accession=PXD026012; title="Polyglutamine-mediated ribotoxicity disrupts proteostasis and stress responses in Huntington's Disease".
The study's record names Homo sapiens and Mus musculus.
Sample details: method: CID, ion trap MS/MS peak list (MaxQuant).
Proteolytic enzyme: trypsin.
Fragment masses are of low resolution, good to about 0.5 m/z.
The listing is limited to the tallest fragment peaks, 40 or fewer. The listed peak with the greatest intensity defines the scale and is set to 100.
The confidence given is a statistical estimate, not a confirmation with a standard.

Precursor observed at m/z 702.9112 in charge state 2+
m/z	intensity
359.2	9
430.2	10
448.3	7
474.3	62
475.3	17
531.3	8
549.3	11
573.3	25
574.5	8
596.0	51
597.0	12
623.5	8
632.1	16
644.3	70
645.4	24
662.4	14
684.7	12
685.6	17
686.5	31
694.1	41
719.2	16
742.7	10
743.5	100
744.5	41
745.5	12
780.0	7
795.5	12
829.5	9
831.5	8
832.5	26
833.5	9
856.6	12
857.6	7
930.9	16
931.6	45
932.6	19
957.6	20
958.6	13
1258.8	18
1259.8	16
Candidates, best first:
* [+43.0058]-VFSATLGLVDIVK [good, 90%]
Modified residues: carbamylation on the N-terminus
Molecular formula: C65H109N15O19
Backbone bonds with an ion: 8 of 12
Neutral mass: 1403.808 Da
Order not shown by the fragments: F2-A4, D10-V12
Fragment matches: y4 474.3; y5 573.3; y6 686.5; y7 743.5; y8 856.6; y9 957.6; y12^2+ 632.1; b4 448.3; b5 549.3; b6 662.4; b8 832.5; b9 931.6; b12 1258.8; b3-H2O 359.2; b4-H2O 430.2; b5-H2O 531.3; b6-H2O 644.3; precursor-H2O^2+ 694.1; y4 isotope 475.3; y5 isotope 574.5; b6-H2O isotope 645.4; y7 isotope 744.5; b8 isotope 833.5; y8 isotope 857.6; b9 isotope 932.6; y9 isotope 958.6; b12 isotope 1259.8